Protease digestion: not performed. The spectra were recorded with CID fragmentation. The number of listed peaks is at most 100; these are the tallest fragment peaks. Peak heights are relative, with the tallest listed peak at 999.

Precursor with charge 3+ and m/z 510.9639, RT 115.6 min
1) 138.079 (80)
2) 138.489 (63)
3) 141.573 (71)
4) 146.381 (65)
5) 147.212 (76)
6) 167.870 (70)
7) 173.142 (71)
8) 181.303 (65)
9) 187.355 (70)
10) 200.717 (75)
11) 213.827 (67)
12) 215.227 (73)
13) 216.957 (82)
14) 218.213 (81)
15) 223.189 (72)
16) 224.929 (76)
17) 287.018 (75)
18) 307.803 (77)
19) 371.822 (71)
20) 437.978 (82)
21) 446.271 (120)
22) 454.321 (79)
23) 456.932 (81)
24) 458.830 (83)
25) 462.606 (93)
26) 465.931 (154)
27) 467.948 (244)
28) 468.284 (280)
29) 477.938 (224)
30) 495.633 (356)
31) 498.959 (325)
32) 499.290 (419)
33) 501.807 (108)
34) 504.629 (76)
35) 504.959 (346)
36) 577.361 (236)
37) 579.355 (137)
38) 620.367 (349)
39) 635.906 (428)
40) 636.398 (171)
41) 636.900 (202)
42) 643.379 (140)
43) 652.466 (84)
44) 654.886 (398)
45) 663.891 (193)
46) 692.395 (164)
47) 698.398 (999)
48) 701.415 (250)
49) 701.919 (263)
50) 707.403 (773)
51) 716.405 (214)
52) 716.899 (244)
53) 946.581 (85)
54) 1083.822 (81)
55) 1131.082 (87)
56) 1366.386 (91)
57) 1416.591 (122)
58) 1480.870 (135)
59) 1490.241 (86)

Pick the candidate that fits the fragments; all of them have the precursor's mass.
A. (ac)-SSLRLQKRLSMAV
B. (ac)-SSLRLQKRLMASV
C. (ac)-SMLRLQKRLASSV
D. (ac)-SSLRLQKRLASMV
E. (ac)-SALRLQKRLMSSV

Best fit: C
Matched b and y ions: 2 for A, 3 for B, 6 for C, 2 for D and 4 for E.

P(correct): 0.99
Assigned peaks: 467.948 = y12+++; 468.284 = y12+++ M+1; 504.959 = p-H2O+++; 579.355 = y10++; 620.367 = b10++; 635.906 = y11++; 654.886 = b11-H2O++; 663.891 = b11++; 698.398 = b12-H2O++; 701.415 = y12++; 701.919 = y12++ M+1; 707.403 = b12++